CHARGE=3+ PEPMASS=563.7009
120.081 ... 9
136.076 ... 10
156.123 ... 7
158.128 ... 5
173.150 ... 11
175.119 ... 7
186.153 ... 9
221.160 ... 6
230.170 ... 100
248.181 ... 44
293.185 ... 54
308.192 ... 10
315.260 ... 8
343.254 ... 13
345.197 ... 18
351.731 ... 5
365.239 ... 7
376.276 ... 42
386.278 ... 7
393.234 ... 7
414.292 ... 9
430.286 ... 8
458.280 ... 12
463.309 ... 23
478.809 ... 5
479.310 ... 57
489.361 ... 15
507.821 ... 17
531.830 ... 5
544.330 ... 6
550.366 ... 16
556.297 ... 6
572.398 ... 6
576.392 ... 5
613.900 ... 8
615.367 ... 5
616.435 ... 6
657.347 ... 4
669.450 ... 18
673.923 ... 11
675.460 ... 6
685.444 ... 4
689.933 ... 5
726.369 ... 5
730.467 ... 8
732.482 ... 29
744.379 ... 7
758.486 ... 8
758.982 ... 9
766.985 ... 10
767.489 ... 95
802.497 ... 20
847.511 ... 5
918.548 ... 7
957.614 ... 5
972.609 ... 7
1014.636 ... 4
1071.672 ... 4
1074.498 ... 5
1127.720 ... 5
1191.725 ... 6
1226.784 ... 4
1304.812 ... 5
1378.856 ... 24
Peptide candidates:
* [TMT6plex]-LAK[TMT6plex]ADGIVSK[TMT6plex] - near certain
Modifications: a TMT 6/10/11-plex tag on the N-terminus, a TMT 6/10/11-plex tag on K3 and a TMT 6/10/11-plex tag on K10
Mass error: +0.2 ppm
Matched intensity: 41%
Cleavages seen: 9 of 9
Protein: Small ribosomal subunit protein eS21 (RPS21, P63220)
Precursor neutral mass: 1688.081 Da
Order not fixed by the main ion series: none
Peak labels: 230.170: tag ion | 315.260: a1 | 343.254: b1 | 376.276: y1 | 386.278: b3^2+ | 414.292: b2 | 463.309: y2 | 479.310: b5^2+ | 507.821: b6^2+ | 544.330: int(K[TMT6plex]AD) | 613.900: b8^2+ | 615.367: int(AK[TMT6plex]AD) | 673.923: y9^2+ | 675.460: y4 | 732.482: y5 | 847.511: y6 | 918.548: y7 | 957.614: b5 | 1014.636: b6 | 1127.720: b7 | 1226.784: b8

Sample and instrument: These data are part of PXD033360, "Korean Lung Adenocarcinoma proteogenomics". organism=Homo sapiens. Experimental condition: material: lung tissue; clinical group: never-smoker lung adenocarcinoma without EGFR or ALK alteration; extract: tryptic peptides, high-pH reversed-phase fraction, global proteome; fraction: 22. The proteins were cleaved with trypsin. Tandem mass spectra were obtained on Q Exactive by means of HCD fragmentation.